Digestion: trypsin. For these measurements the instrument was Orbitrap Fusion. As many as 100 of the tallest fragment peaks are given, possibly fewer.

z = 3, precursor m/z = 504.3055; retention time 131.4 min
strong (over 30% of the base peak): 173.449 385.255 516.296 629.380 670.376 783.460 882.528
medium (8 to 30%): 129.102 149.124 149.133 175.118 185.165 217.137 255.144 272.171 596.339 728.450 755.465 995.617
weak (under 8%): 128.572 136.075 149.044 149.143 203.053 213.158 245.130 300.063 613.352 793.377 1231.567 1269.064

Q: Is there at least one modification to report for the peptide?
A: None.

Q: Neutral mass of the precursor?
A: The neutral mass is 1509.895 Da, from (m/z − 1.00728) × 3.

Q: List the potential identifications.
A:
1. KLELEGLVLMIPR, very strong, 99%

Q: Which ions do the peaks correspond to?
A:
y1: 175.118
int(LV-CO): 185.165
int(LV): 213.158
int(LM-CO): 217.137
int(LM): 245.130
y2-NH3: 255.144
y2: 272.171
y3: 385.255
y4: 516.296
b5: 613.352
y5: 629.380
b6: 670.376
y6: 728.450
a7: 755.465
b7: 783.460
b8: 882.528
b9: 995.617

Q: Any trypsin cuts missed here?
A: Cleavage was missed after K1, for a total of 1.

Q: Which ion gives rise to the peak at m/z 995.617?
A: It is b9 at m/z 995.617: the first 9 residues (KLELEGLVL), charge 1+.